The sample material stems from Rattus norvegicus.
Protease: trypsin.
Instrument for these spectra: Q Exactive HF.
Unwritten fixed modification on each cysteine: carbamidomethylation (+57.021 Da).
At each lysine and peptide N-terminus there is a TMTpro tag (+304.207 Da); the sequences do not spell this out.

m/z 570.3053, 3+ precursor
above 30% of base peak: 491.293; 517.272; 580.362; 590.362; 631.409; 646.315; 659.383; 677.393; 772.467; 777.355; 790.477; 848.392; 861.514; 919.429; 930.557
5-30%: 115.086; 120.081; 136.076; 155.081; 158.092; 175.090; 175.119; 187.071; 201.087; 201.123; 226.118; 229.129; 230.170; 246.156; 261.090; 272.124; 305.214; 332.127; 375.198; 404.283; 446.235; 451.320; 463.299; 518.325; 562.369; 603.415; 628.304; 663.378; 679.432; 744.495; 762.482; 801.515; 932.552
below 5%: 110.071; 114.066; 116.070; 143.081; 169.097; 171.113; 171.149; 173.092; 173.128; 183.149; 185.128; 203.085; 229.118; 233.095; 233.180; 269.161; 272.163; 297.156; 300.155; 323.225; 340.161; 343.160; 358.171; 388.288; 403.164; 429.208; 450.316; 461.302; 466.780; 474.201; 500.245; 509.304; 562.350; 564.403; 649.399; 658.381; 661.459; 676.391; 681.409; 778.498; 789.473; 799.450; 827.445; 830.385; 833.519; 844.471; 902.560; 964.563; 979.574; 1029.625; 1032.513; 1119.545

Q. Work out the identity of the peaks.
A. 115.086 = AA-CO internal, 143.081 = AA internal, 158.092 = y1-NH3+, 173.092 = EA-CO internal, 173.128 = SL-CO internal, 175.090 = AM-CO internal, 175.119 = y1+, 185.128 = LA internal, 201.087 = EA internal, 201.123 = SL internal, 203.085 = AM internal, 229.129 = y2-NH3+, 233.095 = ME-CO internal, 246.156 = y2+, 261.090 = ME internal, 272.124 = EAA internal, 305.214 = tag ion, 332.127 = AME internal, 343.160 = AAEA internal, 358.171 = y3-NH3+, 375.198 = y3+, 403.164 = AAME internal, 429.208 = y4-NH3+, 446.235 = y4+, 463.299 = a1+, 491.293 = b1+, 500.245 = y5-NH3+, 517.272 = y5+, 562.369 = a2+, 590.362 = b2+, 628.304 = y6-H2O+, 646.315 = y6+, 649.399 = a3+, 659.383 = b3-H2O+, 677.393 = b3+, 762.482 = a4+, 772.467 = b4-H2O+, 777.355 = y7+, 790.477 = b4+, 830.385 = y8-H2O+, 833.519 = a5+, 848.392 = y8+, 861.514 = b5+, 919.429 = y9+, 932.552 = b6+, 1032.513 = y10+, 1119.545 = y11+

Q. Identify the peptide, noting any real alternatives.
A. WVSLAAMEAAEAR (99%)

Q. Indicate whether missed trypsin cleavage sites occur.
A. No, none.

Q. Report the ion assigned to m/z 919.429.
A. mz=919.429; ion=y9+; description=the last 9 residues (AAMEAAEAR), charge 1+

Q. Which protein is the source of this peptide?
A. ubiquitinyl hydrolase 1 (Otulin, B0BMY6), residues 200 to 212.

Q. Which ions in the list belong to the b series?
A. b1, b2, b3, b4, b5 and b6.